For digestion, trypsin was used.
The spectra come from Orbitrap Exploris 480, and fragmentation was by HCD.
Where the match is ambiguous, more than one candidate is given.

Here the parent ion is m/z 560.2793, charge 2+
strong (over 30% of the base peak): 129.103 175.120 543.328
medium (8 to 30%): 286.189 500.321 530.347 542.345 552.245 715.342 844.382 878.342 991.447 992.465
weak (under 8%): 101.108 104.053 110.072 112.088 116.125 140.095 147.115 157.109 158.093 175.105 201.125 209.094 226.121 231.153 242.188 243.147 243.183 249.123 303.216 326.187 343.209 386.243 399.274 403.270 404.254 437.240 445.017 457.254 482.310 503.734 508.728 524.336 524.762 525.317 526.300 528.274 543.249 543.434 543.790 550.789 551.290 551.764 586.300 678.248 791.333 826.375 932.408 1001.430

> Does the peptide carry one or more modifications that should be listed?
The answer is no.

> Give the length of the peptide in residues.
Number of residues: 9.

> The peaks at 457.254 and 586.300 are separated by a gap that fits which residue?
Delta = 129.046; match: glutamate (E) (residue mass 129.043).

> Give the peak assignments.
343.209  y3 +PRA
457.254  y4 +N
586.300  y5 +E
715.342  y6 +E
844.382  y7 +E
991.447  y8 +F
326.187  y3-NH3
826.375  y7-H2O
101.108  a1
551.764  precursor-NH3 2+
112.088  imm. R-NH3

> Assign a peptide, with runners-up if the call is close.
KFEEENPRA
Probability correct: 0.99
Other possibilities: none close

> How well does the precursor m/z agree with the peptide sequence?
That is an error of +7.5 ppm, since the calculated m/z is 560.2751.

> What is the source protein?
Phosphoserine aminotransferase (serC, A0A8S0XUR1), residues 351 to 359.

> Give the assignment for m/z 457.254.
What appears at m/z 457.254 is y4, namely the last 4 residues (NPRA), charge 1+.